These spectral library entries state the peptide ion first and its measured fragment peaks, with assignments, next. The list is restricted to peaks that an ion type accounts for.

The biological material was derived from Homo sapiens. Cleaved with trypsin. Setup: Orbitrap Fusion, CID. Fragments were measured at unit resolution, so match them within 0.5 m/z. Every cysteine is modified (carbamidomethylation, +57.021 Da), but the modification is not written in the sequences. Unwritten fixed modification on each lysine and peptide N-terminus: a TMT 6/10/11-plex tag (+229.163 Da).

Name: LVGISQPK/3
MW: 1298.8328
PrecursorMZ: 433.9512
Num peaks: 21
237.19 50 y_2++
301.14 5 y_3++
306.72 20 b_4++
341.30 9 b_5-H2O++
344.68 8 y_4++
350.07 18 b_5++
376.23 7 y_1
377.21 1 y_1 M+1
405.32 28 b_6-H2O++
414.38 15 b_6++ or a_2
427.96 6 prec-H2O+++
473.35 100 y_2
474.29 19 y_2 M+1
499.40 7 b_3
500.35 2 b_3 M+1
612.41 43 b_4
613.39 13 b_4 M+1
681.46 3 b_5-H2O
699.42 4 b_5
827.52 15 b_6
828.47 5 b_6 M+1
Reliability: 99%

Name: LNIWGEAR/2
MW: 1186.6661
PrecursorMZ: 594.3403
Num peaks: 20
229.17 7 y_2-NH3
246.14 92 y_2
315.18 9 a_1
343.20 20 b_1
415.16 8 y_4-NH3
457.22 13 b_2
570.31 33 b_3
571.45 12 b_3 M+1
585.64 42 prec-H2O++
618.21 16 y_5
731.34 7 y_6
756.45 16 b_4
813.47 11 b_5
845.44 29 y_7
846.47 11 y_7 M+1
914.52 12 a_6
942.54 100 b_6
943.51 39 b_6 M+1
1013.53 14 b_7
1014.52 8 b_7 M+1
Reliability: 99%

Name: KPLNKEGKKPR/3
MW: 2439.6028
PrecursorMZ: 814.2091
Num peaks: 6
522.49 62 y_5++
586.65 26 y_9+++ or y_6++
587.52 34 b_1
808.20 21 prec-H2O+++
927.78 100 y_10++
1043.68 14 y_5
Reliability: 90%

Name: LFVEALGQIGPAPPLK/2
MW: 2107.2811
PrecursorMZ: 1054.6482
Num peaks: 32
376.31 11 y_1
490.32 6 b_2
586.58 8 y_3
683.45 100 y_4
684.48 31 y_4 M+1
718.48 16 b_4
789.53 19 b_5
790.45 9 b_5 M+1
851.62 34 y_6
852.53 10 y_6 M+1
902.61 36 b_6
903.61 16 b_6 M+1
908.63 74 y_7
909.58 30 y_7 M+1
959.61 11 b_7
960.60 7 b_7 M+1
1021.73 23 y_8
1045.93 13 prec-H2O++
1087.68 34 b_8
1088.60 24 b_8 M+1
1132.75 7 y_9-NH3
1149.76 8 y_9
1200.78 66 b_9
1201.71 49 b_9 M+1
1206.77 22 y_10
1207.79 20 y_10 M+1
1257.79 34 b_10
1258.77 24 b_10 M+1
1319.88 9 y_11
1390.98 9 y_12
1425.87 31 b_12
1426.89 30 b_12 M+1
Reliability: 99%